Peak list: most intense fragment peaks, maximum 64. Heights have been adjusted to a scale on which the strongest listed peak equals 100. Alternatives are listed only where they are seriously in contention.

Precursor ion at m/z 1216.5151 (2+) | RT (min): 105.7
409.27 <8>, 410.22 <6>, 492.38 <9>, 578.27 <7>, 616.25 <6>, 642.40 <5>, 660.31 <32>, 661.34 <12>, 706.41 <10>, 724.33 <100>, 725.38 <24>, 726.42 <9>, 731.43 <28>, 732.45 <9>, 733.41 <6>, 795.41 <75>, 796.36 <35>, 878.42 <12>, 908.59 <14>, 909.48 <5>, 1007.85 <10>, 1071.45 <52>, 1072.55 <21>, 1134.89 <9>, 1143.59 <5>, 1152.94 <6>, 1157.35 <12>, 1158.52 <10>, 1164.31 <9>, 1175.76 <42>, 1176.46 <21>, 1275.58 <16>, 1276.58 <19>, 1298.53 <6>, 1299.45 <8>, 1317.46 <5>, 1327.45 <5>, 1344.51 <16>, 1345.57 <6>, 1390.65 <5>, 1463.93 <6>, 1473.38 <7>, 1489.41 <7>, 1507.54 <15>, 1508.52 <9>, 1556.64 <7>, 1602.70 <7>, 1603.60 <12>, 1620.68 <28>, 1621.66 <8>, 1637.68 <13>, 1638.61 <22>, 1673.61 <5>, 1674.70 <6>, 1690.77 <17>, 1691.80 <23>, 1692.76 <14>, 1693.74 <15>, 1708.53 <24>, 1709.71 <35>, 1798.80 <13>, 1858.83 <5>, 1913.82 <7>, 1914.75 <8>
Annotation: 409.27 y3; 616.25 b5-H2O; 706.41 y6-H2O; 724.33 y6; 725.38 y6 iso1; 731.43 b6-NH3; 732.45 b6-NH3 iso1; 795.41 y7; 796.36 y7 iso1; 908.59 y8; 909.48 y8 iso1; 1071.45 y9; 1072.55 y9 iso1; 1152.94 y19(2+); 1157.35 b9; 1158.52 b9 iso1; 1275.58 y11; 1344.51 b11-NH3; 1345.57 b11-NH3 iso1; 1390.65 y12; 1507.54 b12-NH3; 1508.52 b12-NH3 iso1; 1620.68 b13-NH3; 1621.66 b13-NH3 iso1; 1637.68 b13; 1690.77 b14-H2O; 1798.80 y15; 1858.83 b16-H2O; 1913.82 y16; 1914.75 y16 iso1
Sequences that fit:
- QYNLDNMM[Dioxidation]DGFYIAPAFM[Oxidation]DK - 0.60
- QYNLDNM[Dioxidation]MDGFYIAPAFM[Oxidation]DK - 0.30

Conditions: Source species: Arabidopsis thaliana. Experimental condition: strain: Col-0; material: whole seedlings; genotype: overexpression of GFP-MRF7; treatment: GFP-Trap pull-down; time: 2 weeks; medium: half-strength MS agar; extract: GFP-Trap co-immunoprecipitate, in-gel trypsin digest. Proteolytic enzyme: trypsin. Spectra from LTQ Orbitrap Velos, fragmentation method CID. Fragment masses are of low resolution, good to about 0.5 m/z.